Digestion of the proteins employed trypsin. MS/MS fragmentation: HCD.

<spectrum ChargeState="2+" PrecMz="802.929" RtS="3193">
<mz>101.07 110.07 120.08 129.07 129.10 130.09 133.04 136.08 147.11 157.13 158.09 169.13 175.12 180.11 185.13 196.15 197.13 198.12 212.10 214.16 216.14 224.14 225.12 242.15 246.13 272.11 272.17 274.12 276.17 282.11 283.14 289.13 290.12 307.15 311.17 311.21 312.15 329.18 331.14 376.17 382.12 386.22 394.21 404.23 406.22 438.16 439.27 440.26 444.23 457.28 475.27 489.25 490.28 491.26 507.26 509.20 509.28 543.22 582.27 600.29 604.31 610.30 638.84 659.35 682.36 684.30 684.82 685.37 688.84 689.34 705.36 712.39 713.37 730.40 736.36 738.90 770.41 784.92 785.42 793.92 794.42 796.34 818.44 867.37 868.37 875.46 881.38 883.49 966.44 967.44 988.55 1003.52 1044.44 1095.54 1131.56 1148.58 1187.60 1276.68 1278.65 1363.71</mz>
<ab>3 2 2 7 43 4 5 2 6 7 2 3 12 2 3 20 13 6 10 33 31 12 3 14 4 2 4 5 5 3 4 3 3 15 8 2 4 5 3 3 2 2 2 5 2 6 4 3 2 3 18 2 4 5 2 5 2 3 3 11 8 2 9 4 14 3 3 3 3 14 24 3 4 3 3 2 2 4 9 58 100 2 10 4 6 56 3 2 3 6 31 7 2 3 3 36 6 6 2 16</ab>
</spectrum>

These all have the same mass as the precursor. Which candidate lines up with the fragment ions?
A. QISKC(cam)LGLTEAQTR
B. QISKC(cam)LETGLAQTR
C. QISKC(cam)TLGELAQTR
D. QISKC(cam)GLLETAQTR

Answer: A

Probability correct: 0.99
Interpreted peaks:
- p-NH3^2, 794.42
- p-H2O^2, 793.92
- y8, 875.46
- y10, 1148.58
- a2, 214.16
- y9, 988.55
- int(SK), 216.14
- y6, 705.36
- y4, 475.27
- y12, 1363.71
- y12^2, 682.36
- b2, 242.15
- y1, 175.12
- b2-H2O, 224.14
- b5-NH3, 600.29
- y7, 818.44
- y11^2, 638.84
- y5, 604.31
- b3-H2O, 311.17
- int(SK-H2O), 198.12
- y11, 1276.68
- y2, 276.17
- int(C(cam)L), 274.12
- b3, 329.18
- y3, 404.23
- imm C(cam), 133.04
- b4-H2O, 439.27
- b6-NH3, 713.37
- int(C(cam)L-CO), 246.13
- b3-NH3, 312.15
- int(KC(cam)), 289.13
- b6, 730.40
- int(C(cam)LG), 331.14
- int(SKC(cam)), 376.17
- b2-NH3, 225.12
- a1, 101.07
- b4-NH3, 440.26
- b4, 457.28
- b6-H2O, 712.39
- y10-NH3, 1131.56
- int(ISKC(cam)), 489.25
- y13^2, 738.90
- y1-NH3, 158.09
- b7^2, 394.21
- int(C(cam)LGL), 444.23
- y3-H2O, 386.22